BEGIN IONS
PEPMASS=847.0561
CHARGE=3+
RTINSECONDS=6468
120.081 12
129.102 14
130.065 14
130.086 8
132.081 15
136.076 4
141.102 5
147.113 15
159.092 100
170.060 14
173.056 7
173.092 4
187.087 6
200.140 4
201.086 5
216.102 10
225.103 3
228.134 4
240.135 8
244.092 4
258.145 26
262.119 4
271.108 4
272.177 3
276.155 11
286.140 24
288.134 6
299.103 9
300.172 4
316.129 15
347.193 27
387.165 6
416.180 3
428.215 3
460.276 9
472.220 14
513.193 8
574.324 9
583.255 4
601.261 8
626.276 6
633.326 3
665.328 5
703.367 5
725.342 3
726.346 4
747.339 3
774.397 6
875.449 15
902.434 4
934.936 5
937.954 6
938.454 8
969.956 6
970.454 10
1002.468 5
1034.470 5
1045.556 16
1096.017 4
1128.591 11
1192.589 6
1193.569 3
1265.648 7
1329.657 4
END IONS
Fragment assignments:
y1	147.113
y2	276.155
y3	347.193
y4	460.276
y5	574.324
y6	703.367
y7	774.397
y8	875.449
y10	1045.556
y11	1192.589
y12	1329.657
y12²⁺	665.328
y17²⁺	969.956
y18²⁺	1034.470
b2	173.056
b3	286.140
b4	472.220
b5	601.261
y1-H2O	129.102
y1-NH3	130.086
y11-CH4SO	1128.591
y12-CH4SO	1265.648
y12-CH4SO²⁺	633.326
y17-CH4SO²⁺	937.954
b5-H2O	583.255
a3	258.145
internal-TA	173.092
internal-NI-CO	200.140
internal-EA	201.086
internal-NI	228.134
internal-EN	244.092
internal-FN	262.119
internal-LW-CO	272.177
internal-WE-CO	288.134
internal-LW	300.172
internal-WE	316.129
internal-WEA	387.165
internal-TAEN	416.180
internal-AENI	428.215
immonium F	120.081
immonium Y	136.076
immonium W	159.092
y17-CH4SO²⁺ 13C	938.454
y17²⁺ 13C	970.454
Proposed peptide: DGLWEAFNNYHM[Oxidation]GITAENIAEK
ID confidence: 0.99
Also possible: n/a
Modified residues: oxidation on M12
Molecular formula: C112H163N29O37S
Calculated mass: 2538.1485 Da
Precursor mass error: -0.8 ppm
Explained intensity: 78%
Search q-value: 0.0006
Observed mass: 2538.146 Da
Residues whose order the peaks leave open: D1-G2, A6-Y10, G13-I14

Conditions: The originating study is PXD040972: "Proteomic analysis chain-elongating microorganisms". Proteins were subjected to digestion with trypsin. Spectra were acquired by HCD fragmentation; the instrument was Q Exactive.